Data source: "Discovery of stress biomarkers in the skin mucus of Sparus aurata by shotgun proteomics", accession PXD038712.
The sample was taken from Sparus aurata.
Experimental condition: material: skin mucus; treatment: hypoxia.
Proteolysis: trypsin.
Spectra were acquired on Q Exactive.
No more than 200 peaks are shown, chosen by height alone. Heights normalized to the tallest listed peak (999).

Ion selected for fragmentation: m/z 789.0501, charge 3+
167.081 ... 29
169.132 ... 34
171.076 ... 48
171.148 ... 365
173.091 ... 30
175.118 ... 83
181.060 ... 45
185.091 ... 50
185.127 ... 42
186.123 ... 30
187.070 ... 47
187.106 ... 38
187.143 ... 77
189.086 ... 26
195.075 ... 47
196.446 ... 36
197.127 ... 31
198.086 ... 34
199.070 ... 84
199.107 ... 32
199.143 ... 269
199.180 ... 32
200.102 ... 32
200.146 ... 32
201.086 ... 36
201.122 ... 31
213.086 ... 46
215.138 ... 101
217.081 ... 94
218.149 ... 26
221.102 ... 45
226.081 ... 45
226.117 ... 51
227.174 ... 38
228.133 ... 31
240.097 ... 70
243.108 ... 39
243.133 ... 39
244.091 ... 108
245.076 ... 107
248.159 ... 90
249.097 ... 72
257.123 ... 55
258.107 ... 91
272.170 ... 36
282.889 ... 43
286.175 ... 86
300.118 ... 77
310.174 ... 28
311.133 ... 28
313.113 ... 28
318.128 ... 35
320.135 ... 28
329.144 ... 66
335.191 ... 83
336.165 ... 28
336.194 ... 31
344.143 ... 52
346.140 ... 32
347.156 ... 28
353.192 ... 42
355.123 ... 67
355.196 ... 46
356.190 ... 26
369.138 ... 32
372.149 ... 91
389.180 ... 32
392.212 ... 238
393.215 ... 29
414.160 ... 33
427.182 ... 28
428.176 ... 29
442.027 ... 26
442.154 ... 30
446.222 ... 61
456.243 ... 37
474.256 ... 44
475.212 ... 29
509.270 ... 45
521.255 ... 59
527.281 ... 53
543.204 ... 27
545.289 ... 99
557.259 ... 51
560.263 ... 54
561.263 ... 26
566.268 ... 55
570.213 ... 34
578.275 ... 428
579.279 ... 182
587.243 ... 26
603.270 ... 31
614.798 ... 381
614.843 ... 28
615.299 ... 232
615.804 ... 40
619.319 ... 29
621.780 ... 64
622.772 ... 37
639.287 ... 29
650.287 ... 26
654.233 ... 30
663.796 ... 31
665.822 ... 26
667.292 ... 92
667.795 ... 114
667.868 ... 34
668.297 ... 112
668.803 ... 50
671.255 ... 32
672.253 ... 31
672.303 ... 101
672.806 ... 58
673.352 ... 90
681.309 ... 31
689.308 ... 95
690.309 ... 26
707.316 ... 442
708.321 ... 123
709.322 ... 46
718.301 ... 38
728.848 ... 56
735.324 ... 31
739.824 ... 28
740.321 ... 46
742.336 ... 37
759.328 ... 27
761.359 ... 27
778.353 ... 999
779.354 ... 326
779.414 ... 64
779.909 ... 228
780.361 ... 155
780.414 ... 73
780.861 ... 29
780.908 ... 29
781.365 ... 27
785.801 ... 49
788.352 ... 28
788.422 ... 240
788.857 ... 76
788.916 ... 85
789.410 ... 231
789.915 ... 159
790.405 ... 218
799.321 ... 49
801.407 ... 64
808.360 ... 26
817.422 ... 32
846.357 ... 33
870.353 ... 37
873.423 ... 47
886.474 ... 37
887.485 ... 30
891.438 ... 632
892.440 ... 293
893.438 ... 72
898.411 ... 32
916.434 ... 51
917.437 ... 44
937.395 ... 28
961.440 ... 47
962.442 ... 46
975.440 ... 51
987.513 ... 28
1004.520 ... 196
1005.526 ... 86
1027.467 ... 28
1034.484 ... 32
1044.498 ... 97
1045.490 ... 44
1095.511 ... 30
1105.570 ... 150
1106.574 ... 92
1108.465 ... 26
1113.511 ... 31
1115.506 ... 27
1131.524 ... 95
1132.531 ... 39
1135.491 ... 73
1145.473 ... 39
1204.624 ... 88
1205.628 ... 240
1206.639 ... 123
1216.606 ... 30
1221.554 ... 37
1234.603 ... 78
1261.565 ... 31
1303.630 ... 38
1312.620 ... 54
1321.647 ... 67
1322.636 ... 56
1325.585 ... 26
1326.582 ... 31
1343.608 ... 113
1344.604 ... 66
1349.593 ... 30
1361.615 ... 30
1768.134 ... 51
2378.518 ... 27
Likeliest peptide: VVSSTAQQDQSETLLAEGEGSTK 99%
Modified residues: none | Calculated mass: 2364.1292 Da | Explained intensity: 55% | Backbone bonds with an ion: 19 of 22 | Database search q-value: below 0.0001 | Protein match: Golgi-specific brefeldin A-resistance guanine nucleotide exchange factor 1 (GBF1, A0A671UFB0) | Protein positions: 595-617 | Measured neutral mass: 2364.128 Da | Order taken from the database: S4-T5, T22-K23
Annotated peaks: internal ST-H2O 171.076, a2+ 171.148, internal TA 173.091, internal LA 185.127, internal EG 187.070, internal VS 187.106, internal TL-CO 187.143, internal ST 189.086, internal TL-H2O 197.127, internal SE-H2O 199.070, b2+ 199.143, internal LL-CO 199.180, internal AQ 200.102, b2+ M+1 200.146, internal AE 201.086, internal TL 215.138, internal SE 217.081, internal LL 227.174, internal AEG-H2O 240.097, internal QD 244.091, y2+ 248.159, internal QQ 257.123, internal AEG 258.107, b3+ 286.175, internal SET-H2O 300.118, internal SET 318.128, y3+ 335.191, y3+ M+1 336.194, internal SSTA 347.156, b4-H2O+ 355.196, internal QQD 372.149, y4+ 392.212, y4+ M+1 393.215, y9++ 446.222, b5-H2O+ 456.243, b5+ 474.256, y5+ 521.255, b6-H2O+ 527.281, b6+ 545.289, y6-H2O+ 560.263, y6-H2O+ M+1 561.263, y6+ 578.275, y6+ M+1 579.279, b7+ 673.352, y7-H2O+ 689.308, y7-H2O+ M+1 690.309, y7+ 707.316, y7+ M+1 708.321, y7+ M+2 709.322, y8+ 778.353, y8+ M+1 779.354, y8+ M+2 780.361, b8+ 801.407, y9-H2O+ 873.423, y9+ 891.438, y9+ M+1 892.440, y9+ M+2 893.438, b9+ 916.434, b9+ M+1 917.437, y10+ 1004.520, y10+ M+1 1005.526, b10-NH3+ 1027.467, b10+ 1044.498, y11+ 1105.570, y11+ M+1 1106.574, b11-H2O+ 1113.511, b11+ 1131.524, b11+ M+1 1132.531, y12-H2O+ 1216.606, y12+ 1234.603, y13-H2O+ 1303.630, y13+ 1321.647, b13-H2O+ 1343.608, b13-H2O+ M+1 1344.604, b13+ 1361.615